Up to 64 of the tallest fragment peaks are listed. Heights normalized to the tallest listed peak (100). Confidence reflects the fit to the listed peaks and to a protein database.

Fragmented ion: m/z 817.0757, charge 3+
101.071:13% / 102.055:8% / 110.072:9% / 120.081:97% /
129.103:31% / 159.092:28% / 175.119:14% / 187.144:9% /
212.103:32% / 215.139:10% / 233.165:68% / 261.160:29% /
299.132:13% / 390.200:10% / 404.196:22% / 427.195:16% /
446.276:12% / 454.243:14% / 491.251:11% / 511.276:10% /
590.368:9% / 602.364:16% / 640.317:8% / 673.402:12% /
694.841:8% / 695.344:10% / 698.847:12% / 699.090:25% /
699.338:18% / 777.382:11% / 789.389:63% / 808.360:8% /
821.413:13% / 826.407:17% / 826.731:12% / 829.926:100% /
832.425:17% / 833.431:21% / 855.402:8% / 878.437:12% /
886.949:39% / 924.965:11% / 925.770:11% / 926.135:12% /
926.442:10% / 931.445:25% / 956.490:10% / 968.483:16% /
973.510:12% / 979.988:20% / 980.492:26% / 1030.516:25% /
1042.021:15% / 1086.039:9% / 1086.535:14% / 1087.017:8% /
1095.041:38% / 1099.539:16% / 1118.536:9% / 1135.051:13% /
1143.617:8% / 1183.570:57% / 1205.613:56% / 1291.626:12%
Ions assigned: imm(Q) = 101.071, imm(E) = 102.055, imm(F) = 120.081, imm(W) = 159.092, y1 = 175.119, int NP = 212.103, a2 = 233.165, b2 = 261.160, b3 = 390.200, y4 = 446.276, int PNNK = 454.243, b4 = 491.251, y6 = 602.364, y7 = 673.402, y15-NH3++ = 821.413, y15++ = 829.926, y8 = 833.431, y16-NH3++ = 878.437, y16++ = 886.949, y17++ = 979.988, y17++ 13C = 980.492, y18++ = 1030.516, y19++ = 1095.041, y11 = 1205.613
Suggested sequence: FIETWNPNNKPFQC(cam)AGVALSR (0.99)
Modified residues: carbamidomethylation on C14 | Monoisotopic mass: 2448.2008 Da | Error: +1.8 ppm | Bond coverage: 11 of 20 | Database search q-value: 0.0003 | Precursor neutral mass: 2448.205 Da | Peptide ends: one end was not made by the enzyme | Residues whose order the peaks leave open: F1-I2, P7-K10, P11-Q13, G16-V17, A18-S20

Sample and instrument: Bead-beating lysis in 5% SDS, S-Trap digestion with trypsin, 1 µg peptides on 75 cm PepMap C18 nanoLC, 140 min gradient, Orbitrap Exploris 480 DDA top-15. Recorded for this sample: material: tempeh; extract: SDS lysate, S-Trap tryptic peptides. Proteins were proteolysed with trypsin. The instrument in this experiment was Orbitrap Exploris 480; ions were fragmented by HCD.